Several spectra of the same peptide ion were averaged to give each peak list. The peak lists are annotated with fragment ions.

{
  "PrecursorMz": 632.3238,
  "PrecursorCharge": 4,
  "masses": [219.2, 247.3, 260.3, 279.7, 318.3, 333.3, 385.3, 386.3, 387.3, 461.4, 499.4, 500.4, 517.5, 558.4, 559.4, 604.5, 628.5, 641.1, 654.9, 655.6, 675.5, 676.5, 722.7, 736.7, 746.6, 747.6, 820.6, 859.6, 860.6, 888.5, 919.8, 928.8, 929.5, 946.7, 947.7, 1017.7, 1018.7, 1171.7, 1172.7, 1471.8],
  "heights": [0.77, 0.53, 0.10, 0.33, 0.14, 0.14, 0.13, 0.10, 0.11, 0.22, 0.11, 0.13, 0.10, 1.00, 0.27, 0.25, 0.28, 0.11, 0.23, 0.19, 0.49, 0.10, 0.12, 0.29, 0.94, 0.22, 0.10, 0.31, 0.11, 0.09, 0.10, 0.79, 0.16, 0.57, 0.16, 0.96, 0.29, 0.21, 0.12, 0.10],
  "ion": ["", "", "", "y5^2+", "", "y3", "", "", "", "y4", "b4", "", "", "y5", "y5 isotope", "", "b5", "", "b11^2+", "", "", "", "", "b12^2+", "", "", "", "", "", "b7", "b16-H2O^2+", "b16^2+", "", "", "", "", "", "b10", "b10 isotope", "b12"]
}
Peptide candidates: {"RDNLEPYLGLHYPATDIPQASR": "firm, 99%"}
Elemental formula: C112H172N32O35
Matched intensity: 37%
Bonds covered: 10 of 21
Residues whose order the peaks leave open: R1-L4, P6-Y7, L8-L10, P13-D16, A20-R22

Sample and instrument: The sample was sourced from Zea mays. Fragmentation | HCD. Low-resolution MS/MS; allow 0.5 m/z on fragment masses.